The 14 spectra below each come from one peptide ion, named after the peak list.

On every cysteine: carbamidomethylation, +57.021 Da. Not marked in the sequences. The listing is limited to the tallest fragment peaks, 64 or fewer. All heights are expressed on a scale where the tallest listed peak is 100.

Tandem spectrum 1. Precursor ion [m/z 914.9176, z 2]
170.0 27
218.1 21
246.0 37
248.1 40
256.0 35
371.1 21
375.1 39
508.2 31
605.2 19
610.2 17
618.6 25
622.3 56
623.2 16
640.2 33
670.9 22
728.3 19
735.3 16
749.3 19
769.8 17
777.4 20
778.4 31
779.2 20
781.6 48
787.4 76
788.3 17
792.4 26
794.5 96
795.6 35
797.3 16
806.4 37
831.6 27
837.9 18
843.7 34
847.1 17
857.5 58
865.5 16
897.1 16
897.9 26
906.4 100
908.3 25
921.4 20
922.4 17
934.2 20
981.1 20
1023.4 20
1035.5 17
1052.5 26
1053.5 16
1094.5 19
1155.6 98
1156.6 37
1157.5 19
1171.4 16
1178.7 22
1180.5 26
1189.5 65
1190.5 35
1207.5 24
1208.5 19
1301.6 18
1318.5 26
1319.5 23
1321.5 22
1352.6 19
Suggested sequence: NMEK[+8.0142]EHMDAINHDTK[+8.0142]
ID confidence: very high
Competing matches: none
Elemental formula: C61[13C]12H117N19[15N]4O27S2
Share of listed intensity explained: 46%
Backbone bonds with an ion: 13 of 14
Residues whose order the peaks leave open: N1-M2
Labelled peaks: [(218.1, "a2"), (246.0, "b2"), (256.0, "y2"), (371.1, "y3"), (375.1, "b3"), (508.2, "y4"), (605.2, "y5-NH3"), (622.3, "y5"), (640.2, "b5"), (728.3, "y12^2+"), (735.3, "y6"), (749.3, "a6"), (777.4, "b6"), (787.4, "b13^2+"), (792.4, "y13^2+"), (806.4, "y7"), (837.9, "b14^2+"), (908.3, "b7"), (921.4, "y8"), (1023.4, "b8"), (1052.5, "y9"), (1053.5, "y9 13C"), (1094.5, "b9"), (1189.5, "y10"), (1190.5, "y10 13C"), (1207.5, "b10"), (1208.5, "b10 13C"), (1301.6, "y11-NH3"), (1318.5, "y11"), (1319.5, "y11 13C"), (1321.5, "b11")]

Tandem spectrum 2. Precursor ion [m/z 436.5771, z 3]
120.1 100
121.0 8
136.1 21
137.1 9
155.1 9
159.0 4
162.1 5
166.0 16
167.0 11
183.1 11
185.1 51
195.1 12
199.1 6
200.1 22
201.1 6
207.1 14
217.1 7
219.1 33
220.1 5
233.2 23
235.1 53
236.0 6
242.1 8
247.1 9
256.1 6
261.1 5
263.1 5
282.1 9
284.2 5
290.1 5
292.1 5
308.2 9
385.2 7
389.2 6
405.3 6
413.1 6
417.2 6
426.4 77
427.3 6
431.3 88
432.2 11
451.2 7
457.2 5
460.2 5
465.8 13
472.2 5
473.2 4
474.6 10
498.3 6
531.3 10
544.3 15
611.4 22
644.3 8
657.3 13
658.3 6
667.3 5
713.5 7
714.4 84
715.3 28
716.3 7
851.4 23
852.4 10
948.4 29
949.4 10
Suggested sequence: VFIPHGLIMDR[+10.0083]
ID confidence: very high
Competing matches: none
Elemental formula: C54[13C]6H96N12[15N]4O14S
Share of listed intensity explained: 62%
Backbone bonds with an ion: 8 of 10
Residues whose order the peaks leave open: V1-F2, M9-D10
Labelled peaks: [(120.1, "immonium F"), (185.1, "y1"), (219.1, "a2"), (247.1, "b2"), (282.1, "y2-H2O"), (413.1, "y3-H2O"), (417.2, "y7-H2O^2+"), (426.4, "y7^2+"), (431.3, "y3"), (432.2, "y3 13C"), (457.2, "b4"), (465.8, "y8-H2O^2+"), (474.6, "y8^2+"), (531.3, "y9^2+"), (544.3, "y4"), (657.3, "y5"), (658.3, "y5 13C"), (714.4, "y6"), (715.3, "y6 13C"), (851.4, "y7"), (852.4, "y7 13C"), (948.4, "y8"), (949.4, "y8 13C")]

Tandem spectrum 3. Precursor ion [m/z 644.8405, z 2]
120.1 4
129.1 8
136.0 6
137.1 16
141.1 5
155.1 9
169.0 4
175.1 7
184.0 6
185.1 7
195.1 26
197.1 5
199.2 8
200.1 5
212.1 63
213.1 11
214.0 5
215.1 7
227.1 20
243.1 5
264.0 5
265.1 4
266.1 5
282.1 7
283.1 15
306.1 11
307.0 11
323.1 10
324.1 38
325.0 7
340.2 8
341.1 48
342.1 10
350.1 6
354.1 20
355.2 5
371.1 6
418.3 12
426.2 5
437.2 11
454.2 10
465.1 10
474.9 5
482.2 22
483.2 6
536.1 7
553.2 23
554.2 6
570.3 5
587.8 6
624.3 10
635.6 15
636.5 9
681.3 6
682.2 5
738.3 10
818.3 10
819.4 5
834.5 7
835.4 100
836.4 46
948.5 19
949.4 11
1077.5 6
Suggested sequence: NPELPNAAQAQK[+8.0142]
ID confidence: very high
Competing matches: none
Elemental formula: C48[13C]6H89N15[15N]2O19
Share of listed intensity explained: 73%
Backbone bonds with an ion: 11 of 11
Residues whose order the peaks leave open: none
Labelled peaks: [(137.1, "y1-H2O"), (155.1, "y1"), (184.0, "a2"), (195.1, "b2-NH3"), (212.1, "b2"), (266.1, "y2-NH3"), (283.1, "y2"), (323.1, "b3-H2O"), (324.1, "b3-NH3"), (341.1, "b3"), (354.1, "y3"), (355.2, "y3 13C"), (418.3, "y8^2+"), (426.2, "a4"), (437.2, "b4-NH3"), (454.2, "b4"), (465.1, "y4-NH3"), (474.9, "y9^2+"), (482.2, "y4"), (483.2, "y4 13C"), (553.2, "y5"), (554.2, "y5 13C"), (587.8, "y11^2+"), (624.3, "y6"), (635.6, "p-H2O^2+"), (738.3, "y7"), (818.3, "y8-NH3"), (819.4, "y8-NH3 13C"), (835.4, "y8"), (836.4, "y8 13C"), (948.5, "y9"), (949.4, "y9 13C"), (1077.5, "y10")]

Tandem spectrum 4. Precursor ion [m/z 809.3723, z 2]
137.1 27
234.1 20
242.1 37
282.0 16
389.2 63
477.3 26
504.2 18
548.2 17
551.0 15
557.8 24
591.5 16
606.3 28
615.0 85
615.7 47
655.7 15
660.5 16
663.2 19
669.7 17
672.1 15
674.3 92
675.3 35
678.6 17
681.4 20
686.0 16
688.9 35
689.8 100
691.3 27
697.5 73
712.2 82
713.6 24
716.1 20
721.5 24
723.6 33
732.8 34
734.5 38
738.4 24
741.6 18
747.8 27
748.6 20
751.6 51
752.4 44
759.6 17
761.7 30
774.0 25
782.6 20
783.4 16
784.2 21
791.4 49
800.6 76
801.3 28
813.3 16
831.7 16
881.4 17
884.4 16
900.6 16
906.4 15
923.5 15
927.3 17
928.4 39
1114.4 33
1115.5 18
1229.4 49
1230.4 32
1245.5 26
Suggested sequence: DR[+10.0083]HESVGHGEDFSK[+8.0142]
ID confidence: very high
Competing matches: none
Elemental formula: C54[13C]12H98N16[15N]6O25
Share of listed intensity explained: 28%
Backbone bonds with an ion: 8 of 13
Residues whose order the peaks leave open: D1-R2, H3-E4, S5-V6, G9-E10, S13-K14
Labelled peaks: [(137.1, "y1-H2O"), (242.1, "y2"), (282.0, "b2"), (389.2, "y3"), (504.2, "y4"), (548.2, "b4"), (557.8, "b10^2+"), (688.9, "b12^2+"), (791.4, "b7"), (800.6, "p-H2O^2+"), (884.4, "y8"), (928.4, "b8"), (1114.4, "b10"), (1115.5, "b10 13C"), (1229.4, "b11"), (1230.4, "b11 13C")]

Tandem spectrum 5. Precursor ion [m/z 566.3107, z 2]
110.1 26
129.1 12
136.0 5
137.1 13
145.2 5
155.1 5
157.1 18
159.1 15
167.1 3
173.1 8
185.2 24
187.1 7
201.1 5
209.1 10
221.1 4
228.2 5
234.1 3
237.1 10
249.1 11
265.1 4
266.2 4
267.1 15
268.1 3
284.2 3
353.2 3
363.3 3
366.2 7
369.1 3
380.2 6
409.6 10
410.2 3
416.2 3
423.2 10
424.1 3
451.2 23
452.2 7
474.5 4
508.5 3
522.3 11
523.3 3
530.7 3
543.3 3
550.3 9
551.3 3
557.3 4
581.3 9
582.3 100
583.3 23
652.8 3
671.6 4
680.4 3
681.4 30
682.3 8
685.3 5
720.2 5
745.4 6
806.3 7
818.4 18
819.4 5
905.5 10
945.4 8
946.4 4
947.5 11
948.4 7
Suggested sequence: ALEHVPNSVR[+10.0083]
ID confidence: very high
Competing matches: none
Elemental formula: C42[13C]6H80N12[15N]4O15
Share of listed intensity explained: 56%
Backbone bonds with an ion: 4 of 9
Residues whose order the peaks leave open: A1-E3, P6-S8, V9-R10
Labelled peaks: [(110.1, "immonium H"), (157.1, "a2"), (185.2, "y1 or b2"), (267.1, "y2-NH3"), (284.2, "y2"), (353.2, "y3-H2O"), (423.2, "a4"), (451.2, "b4"), (452.2, "b4 13C"), (550.3, "b5"), (551.3, "b5 13C"), (557.3, "p-H2O^2+"), (582.3, "y5"), (583.3, "y5 13C"), (681.4, "y6"), (682.3, "y6 13C"), (818.4, "y7"), (819.4, "y7 13C"), (947.5, "y8 or b9")]

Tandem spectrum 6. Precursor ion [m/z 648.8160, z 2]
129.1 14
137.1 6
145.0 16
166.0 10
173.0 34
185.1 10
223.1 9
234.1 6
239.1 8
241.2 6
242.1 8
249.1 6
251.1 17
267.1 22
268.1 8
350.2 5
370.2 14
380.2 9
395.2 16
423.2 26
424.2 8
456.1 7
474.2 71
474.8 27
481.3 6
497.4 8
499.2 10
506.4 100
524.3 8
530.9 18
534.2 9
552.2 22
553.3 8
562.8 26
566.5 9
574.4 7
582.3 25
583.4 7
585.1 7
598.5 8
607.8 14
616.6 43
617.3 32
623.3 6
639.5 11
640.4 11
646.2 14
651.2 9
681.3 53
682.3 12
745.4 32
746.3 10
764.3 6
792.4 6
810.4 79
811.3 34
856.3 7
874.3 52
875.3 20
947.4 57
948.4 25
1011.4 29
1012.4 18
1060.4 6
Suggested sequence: TAIHEVM[+15.9949]EQGR[+10.0083]
ID confidence: very high
Competing matches: none
Elemental formula: C46[13C]6H87N13[15N]4O19S
Share of listed intensity explained: 43%
Backbone bonds with an ion: 10 of 10
Residues whose order the peaks leave open: none
Labelled peaks: [(145.0, "a2"), (173.0, "b2"), (185.1, "y1"), (242.1, "y2"), (370.2, "y3"), (395.2, "a4"), (423.2, "b4"), (424.2, "b4 13C"), (481.3, "y4-H2O"), (499.2, "y4"), (506.4, "y8^2+"), (524.3, "a5"), (534.2, "b5-H2O"), (552.2, "b5"), (553.3, "b5 13C"), (562.8, "y9^2+"), (598.5, "y10^2+"), (623.3, "a6"), (646.2, "y5"), (651.2, "b6"), (745.4, "y6"), (746.3, "y6 13C"), (856.3, "y7-H2O"), (874.3, "y7"), (875.3, "y7 13C"), (1011.4, "y8"), (1012.4, "y8 13C")]

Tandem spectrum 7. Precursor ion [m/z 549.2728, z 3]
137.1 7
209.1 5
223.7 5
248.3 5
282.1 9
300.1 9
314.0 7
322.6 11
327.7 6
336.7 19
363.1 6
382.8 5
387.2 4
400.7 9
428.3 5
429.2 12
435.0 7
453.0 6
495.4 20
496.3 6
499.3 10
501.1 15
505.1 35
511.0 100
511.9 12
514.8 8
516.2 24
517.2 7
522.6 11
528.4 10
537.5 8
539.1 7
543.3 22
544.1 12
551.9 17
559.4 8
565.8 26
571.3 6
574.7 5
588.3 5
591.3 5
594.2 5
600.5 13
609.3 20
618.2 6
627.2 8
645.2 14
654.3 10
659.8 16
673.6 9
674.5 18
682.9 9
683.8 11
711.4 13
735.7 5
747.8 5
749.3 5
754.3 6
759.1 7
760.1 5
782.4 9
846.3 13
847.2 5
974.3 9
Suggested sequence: LR[+10.0083]R[+10.0083]PEGASNESER[+10.0083]D
ID confidence: very high
Competing matches: none
Elemental formula: C45[13C]18H106N12[15N]12O26
Share of listed intensity explained: 44%
Backbone bonds with an ion: 10 of 13
Residues whose order the peaks leave open: L1-R2, G6-A7, S8-N9
Labelled peaks: [(223.7, "b3^2+"), (282.1, "y2-H2O"), (300.1, "y2"), (336.7, "b5^2+"), (400.7, "b7^2+"), (428.3, "b3-H2O"), (429.2, "y3 or b3-NH3"), (501.1, "b9^2+"), (505.1, "b13^3+"), (516.2, "y4"), (517.2, "y4 13C"), (543.3, "b4"), (565.8, "b10^2+"), (600.5, "b11-H2O^2+ or y11^2+"), (609.3, "b11^2+"), (627.2, "y5-H2O"), (645.2, "y5"), (654.3, "b5-H2O"), (683.8, "y12^2+"), (711.4, "b6-H2O"), (747.8, "b13-H2O^2+"), (782.4, "b7-H2O"), (846.3, "y7"), (847.2, "y7 13C"), (974.3, "y9")]

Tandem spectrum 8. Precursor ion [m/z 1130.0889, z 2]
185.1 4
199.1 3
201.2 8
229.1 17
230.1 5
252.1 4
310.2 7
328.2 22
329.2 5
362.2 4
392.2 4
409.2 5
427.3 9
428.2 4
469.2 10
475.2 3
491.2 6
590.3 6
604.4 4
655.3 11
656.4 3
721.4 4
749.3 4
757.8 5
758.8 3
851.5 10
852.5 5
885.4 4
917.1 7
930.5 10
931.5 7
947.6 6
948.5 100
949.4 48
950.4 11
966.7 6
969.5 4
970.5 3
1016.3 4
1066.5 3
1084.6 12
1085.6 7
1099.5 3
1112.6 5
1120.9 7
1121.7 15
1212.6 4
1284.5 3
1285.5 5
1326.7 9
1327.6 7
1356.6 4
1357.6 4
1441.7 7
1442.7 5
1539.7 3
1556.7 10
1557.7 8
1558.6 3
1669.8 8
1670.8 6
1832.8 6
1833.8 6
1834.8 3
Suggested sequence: EVVVYLDDNQK[+8.0142]PPVGEGLNR[+10.0083]
ID confidence: very high
Competing matches: none
Elemental formula: C86[13C]12H157N21[15N]6O33
Share of listed intensity explained: 73%
Backbone bonds with an ion: 14 of 19
Residues whose order the peaks leave open: E1-V2, P13-V14, G15-E16, G17-N19
Labelled peaks: [(185.1, "y1"), (201.2, "a2"), (229.1, "b2"), (310.2, "b3-H2O"), (328.2, "b3"), (409.2, "b4-H2O"), (427.3, "b4"), (469.2, "y4"), (590.3, "b5"), (655.3, "y6"), (656.4, "y6 13C"), (721.4, "y13^2+"), (851.5, "y8"), (852.5, "y8 13C"), (917.1, "y16^2+"), (930.5, "y9-H2O"), (948.5, "y9"), (949.4, "y9 13C"), (966.7, "y17^2+"), (1066.5, "y10-H2O"), (1084.6, "y10"), (1085.6, "y10 13C"), (1212.6, "y11"), (1326.7, "y12"), (1327.6, "y12 13C"), (1441.7, "y13"), (1442.7, "y13 13C"), (1539.7, "y14-NH3"), (1556.7, "y14"), (1557.7, "y14 13C"), (1669.8, "y15"), (1670.8, "y15 13C"), (1832.8, "y16"), (1833.8, "y16 13C")]

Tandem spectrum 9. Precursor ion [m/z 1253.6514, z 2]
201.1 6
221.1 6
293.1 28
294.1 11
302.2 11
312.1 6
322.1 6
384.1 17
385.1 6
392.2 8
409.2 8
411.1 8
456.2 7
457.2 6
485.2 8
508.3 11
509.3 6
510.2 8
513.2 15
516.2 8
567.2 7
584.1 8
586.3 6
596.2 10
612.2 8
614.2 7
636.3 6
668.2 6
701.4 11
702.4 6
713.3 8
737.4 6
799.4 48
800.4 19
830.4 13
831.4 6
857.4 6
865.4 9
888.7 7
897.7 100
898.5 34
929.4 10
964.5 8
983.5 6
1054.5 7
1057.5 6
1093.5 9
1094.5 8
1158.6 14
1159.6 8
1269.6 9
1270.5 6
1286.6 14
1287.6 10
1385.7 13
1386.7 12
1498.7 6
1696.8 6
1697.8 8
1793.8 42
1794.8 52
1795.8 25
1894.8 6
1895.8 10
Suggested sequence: GYYEVTPPTLVQTQVEGGATLFK[+8.0142]
ID confidence: very high
Competing matches: none
Elemental formula: C109[13C]6H176N24[15N]2O36
Share of listed intensity explained: 56%
Backbone bonds with an ion: 16 of 22
Residues whose order the peaks leave open: G1-Y2, P8-T9, G17-A19, T20-L21, F22-K23
Labelled peaks: [(221.1, "b2"), (302.2, "y2"), (384.1, "b3"), (385.1, "b3 13C"), (485.2, "a4"), (513.2, "b4"), (516.2, "y4"), (584.1, "a5"), (612.2, "b5"), (701.4, "y7"), (702.4, "y7 13C"), (713.3, "b6"), (830.4, "y8"), (831.4, "y8 13C"), (897.7, "y17^2+"), (929.4, "y9"), (1057.5, "y10"), (1093.5, "a10"), (1158.6, "y11"), (1159.6, "y11 13C"), (1269.6, "y12-NH3"), (1270.5, "y12-NH3 13C"), (1286.6, "y12"), (1287.6, "y12 13C"), (1385.7, "y13"), (1386.7, "y13 13C"), (1498.7, "y14"), (1696.8, "y16"), (1697.8, "y16 13C"), (1793.8, "y17"), (1794.8, "y17 13C")]

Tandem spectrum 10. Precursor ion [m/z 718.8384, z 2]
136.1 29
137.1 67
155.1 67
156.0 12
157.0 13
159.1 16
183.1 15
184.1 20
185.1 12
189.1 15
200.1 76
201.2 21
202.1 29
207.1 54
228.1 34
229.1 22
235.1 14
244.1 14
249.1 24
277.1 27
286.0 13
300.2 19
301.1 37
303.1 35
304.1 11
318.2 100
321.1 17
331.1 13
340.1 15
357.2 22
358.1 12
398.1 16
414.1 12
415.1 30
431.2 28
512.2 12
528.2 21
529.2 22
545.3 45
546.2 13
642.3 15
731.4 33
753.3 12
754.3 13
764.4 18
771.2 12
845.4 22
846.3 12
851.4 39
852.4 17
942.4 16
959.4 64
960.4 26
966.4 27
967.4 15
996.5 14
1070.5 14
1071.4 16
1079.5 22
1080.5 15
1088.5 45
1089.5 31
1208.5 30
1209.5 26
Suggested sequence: GGSFENNWNIYK[+8.0142]
ID confidence: very high
Competing matches: none
Elemental formula: C59[13C]6H89N15[15N]2O20
Share of listed intensity explained: 48%
Backbone bonds with an ion: 9 of 11
Residues whose order the peaks leave open: G1-S3
Labelled peaks: [(136.1, "immonium Y"), (137.1, "y1-H2O"), (155.1, "y1"), (159.1, "immonium W"), (184.1, "b3-H2O"), (202.1, "b3"), (300.2, "y2-H2O"), (301.1, "y2-NH3"), (318.2, "y2"), (321.1, "a4"), (331.1, "b4-H2O"), (431.2, "y3"), (528.2, "y4-NH3"), (545.3, "y4"), (546.2, "y4 13C"), (731.4, "y5"), (845.4, "y6"), (846.3, "y6 13C"), (959.4, "y7"), (960.4, "y7 13C"), (1070.5, "y8-H2O"), (1071.4, "y8-NH3"), (1088.5, "y8"), (1089.5, "y8 13C")]

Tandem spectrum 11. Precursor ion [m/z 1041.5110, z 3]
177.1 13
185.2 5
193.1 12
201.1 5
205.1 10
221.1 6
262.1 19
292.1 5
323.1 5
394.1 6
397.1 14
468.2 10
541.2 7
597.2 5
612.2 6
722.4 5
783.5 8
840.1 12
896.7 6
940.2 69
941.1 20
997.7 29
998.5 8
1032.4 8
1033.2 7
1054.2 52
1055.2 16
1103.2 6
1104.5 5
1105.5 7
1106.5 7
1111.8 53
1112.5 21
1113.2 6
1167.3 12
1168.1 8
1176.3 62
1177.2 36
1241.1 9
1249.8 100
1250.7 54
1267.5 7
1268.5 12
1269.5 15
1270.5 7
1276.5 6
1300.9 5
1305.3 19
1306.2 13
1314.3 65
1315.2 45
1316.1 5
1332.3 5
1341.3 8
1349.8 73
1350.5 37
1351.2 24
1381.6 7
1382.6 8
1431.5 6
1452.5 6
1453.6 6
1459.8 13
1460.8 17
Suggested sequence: GFGYAEFEDLDSLLSALSLNEESLGNR[+10.0083]R[+10.0083]
ID confidence: very high
Competing matches: none
Elemental formula: C123[13C]12H208N28[15N]8O48
Share of listed intensity explained: 59%
Backbone bonds with an ion: 15 of 27
Residues whose order the peaks leave open: G1-F2, S15-E22, S23-R27
Labelled peaks: [(177.1, "a2"), (185.2, "y1"), (205.1, "b2"), (262.1, "b3"), (397.1, "a4"), (468.2, "a5"), (597.2, "a6"), (722.4, "y6"), (783.5, "y14^2+"), (840.1, "y15^2+"), (896.7, "y16^2+"), (940.2, "y17^2+"), (997.7, "y18^2+"), (1054.2, "y19^2+"), (1111.8, "y20^2+"), (1167.3, "y21-H2O^2+"), (1176.3, "y21^2+"), (1241.1, "y22-NH3^2+ or y22-H2O^2+"), (1249.8, "y22^2+"), (1276.5, "y11-H2O"), (1305.3, "y23-H2O^2+"), (1314.3, "y23^2+"), (1349.8, "y24^2+"), (1431.5, "y25^2+"), (1459.8, "y26^2+"), (1460.8, "b27-H2O^2+ or y13-H2O")]

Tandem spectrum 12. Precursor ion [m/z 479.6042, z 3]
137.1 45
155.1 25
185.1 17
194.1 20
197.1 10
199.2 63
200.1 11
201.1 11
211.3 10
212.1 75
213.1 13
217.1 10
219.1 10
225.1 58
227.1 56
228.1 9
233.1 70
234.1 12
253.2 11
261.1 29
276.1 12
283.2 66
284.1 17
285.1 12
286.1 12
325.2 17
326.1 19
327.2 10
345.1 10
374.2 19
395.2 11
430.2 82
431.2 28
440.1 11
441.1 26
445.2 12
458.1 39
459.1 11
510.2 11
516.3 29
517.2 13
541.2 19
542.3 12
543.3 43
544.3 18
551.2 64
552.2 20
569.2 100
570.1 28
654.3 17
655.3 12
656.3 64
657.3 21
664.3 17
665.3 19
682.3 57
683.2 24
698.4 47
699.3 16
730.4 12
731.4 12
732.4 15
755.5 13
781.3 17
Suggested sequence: SHTDQLVLIFAGK[+8.0142]
ID confidence: very high
Competing matches: none
Elemental formula: C59[13C]6H105N15[15N]2O19
Share of listed intensity explained: 56%
Backbone bonds with an ion: 11 of 12
Residues whose order the peaks leave open: S1-H2
Labelled peaks: [(137.1, "y1-H2O"), (155.1, "y1"), (194.1, "y2-H2O"), (212.1, "y2"), (225.1, "b2"), (283.2, "y3"), (326.1, "b3"), (430.2, "y4"), (431.2, "y4 13C"), (441.1, "b4"), (541.2, "a5"), (543.3, "y5"), (544.3, "y5 13C"), (551.2, "b5-H2O"), (552.2, "b5-H2O 13C"), (569.2, "b5"), (570.1, "b5 13C"), (656.3, "y6"), (657.3, "y6 13C"), (664.3, "b6-H2O"), (682.3, "b6"), (683.2, "b6 13C"), (755.5, "y7"), (781.3, "b7")]

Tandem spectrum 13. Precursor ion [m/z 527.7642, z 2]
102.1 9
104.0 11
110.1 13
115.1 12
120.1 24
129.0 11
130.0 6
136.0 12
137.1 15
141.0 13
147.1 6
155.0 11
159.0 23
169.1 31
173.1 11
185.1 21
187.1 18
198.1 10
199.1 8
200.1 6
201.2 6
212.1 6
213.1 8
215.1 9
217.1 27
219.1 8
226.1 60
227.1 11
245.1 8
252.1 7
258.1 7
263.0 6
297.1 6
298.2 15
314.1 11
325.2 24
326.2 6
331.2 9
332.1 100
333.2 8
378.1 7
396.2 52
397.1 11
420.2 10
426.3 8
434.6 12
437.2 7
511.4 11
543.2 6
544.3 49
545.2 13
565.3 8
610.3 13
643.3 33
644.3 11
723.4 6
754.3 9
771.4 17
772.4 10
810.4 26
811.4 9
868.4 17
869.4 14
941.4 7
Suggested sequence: GEPQVPDFR[+10.0083]
ID confidence: very high
Competing matches: none
Elemental formula: C40[13C]6H69N9[15N]4O15
Share of listed intensity explained: 42%
Backbone bonds with an ion: 6 of 8
Residues whose order the peaks leave open: G1-E2, P6-D7
Labelled peaks: [(120.1, "immonium F"), (159.0, "a2"), (169.1, "b2-H2O"), (185.1, "y1"), (187.1, "b2"), (314.1, "y2-H2O"), (332.1, "y2"), (511.4, "b5"), (544.3, "y4"), (545.2, "y4 13C"), (643.3, "y5"), (644.3, "y5 13C"), (723.4, "b7"), (754.3, "y6-NH3"), (771.4, "y6"), (772.4, "y6 13C"), (868.4, "y7")]

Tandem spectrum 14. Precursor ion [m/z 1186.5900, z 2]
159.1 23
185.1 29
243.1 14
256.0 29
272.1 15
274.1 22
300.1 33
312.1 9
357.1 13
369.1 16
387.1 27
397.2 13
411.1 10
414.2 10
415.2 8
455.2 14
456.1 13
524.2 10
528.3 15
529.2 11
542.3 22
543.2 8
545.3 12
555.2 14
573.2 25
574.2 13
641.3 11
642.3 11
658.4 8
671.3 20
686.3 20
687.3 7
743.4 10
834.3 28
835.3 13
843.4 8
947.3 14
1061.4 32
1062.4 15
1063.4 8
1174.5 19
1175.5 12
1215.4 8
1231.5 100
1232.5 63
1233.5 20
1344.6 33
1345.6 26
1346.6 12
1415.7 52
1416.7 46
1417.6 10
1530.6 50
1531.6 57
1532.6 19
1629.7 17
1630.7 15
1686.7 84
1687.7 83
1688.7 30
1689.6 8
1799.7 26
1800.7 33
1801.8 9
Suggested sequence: GSELWLGVDALGLNIYEQNDR[+10.0083]
ID confidence: very high
Competing matches: none
Elemental formula: C98[13C]6H160N24[15N]4O35
Share of listed intensity explained: 80%
Backbone bonds with an ion: 18 of 20
Residues whose order the peaks leave open: G1-E3
Labelled peaks: [(159.1, "immonium W"), (185.1, "y1"), (256.0, "b3-H2O"), (274.1, "b3"), (300.1, "y2"), (369.1, "b4-H2O"), (387.1, "b4"), (397.2, "y3-NH3"), (414.2, "y3"), (524.2, "y4-H2O"), (542.3, "y4"), (543.2, "y4 13C"), (545.3, "a5"), (555.2, "b5-H2O"), (573.2, "b5"), (671.3, "y5"), (686.3, "b6"), (687.3, "b6 13C"), (743.4, "b7"), (834.3, "y6"), (835.3, "y6 13C"), (947.3, "y7"), (1061.4, "y8"), (1062.4, "y8 13C"), (1174.5, "y9"), (1175.5, "y9 13C"), (1231.5, "y10"), (1232.5, "y10 13C"), (1344.6, "y11"), (1345.6, "y11 13C"), (1415.7, "y12"), (1416.7, "y12 13C"), (1530.6, "y13"), (1531.6, "y13 13C"), (1629.7, "y14"), (1630.7, "y14 13C"), (1686.7, "y15"), (1687.7, "y15 13C"), (1799.7, "y16"), (1800.7, "y16 13C")]

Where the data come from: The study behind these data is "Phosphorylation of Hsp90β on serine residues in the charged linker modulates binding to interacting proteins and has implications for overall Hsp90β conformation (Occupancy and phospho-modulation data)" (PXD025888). Source species: Homo sapiens. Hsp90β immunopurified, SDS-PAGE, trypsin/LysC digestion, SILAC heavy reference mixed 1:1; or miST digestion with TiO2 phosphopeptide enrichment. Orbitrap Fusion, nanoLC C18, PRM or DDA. Instrument = Orbitrap Fusion. MS2 resolution: low (0.5 m/z tolerance).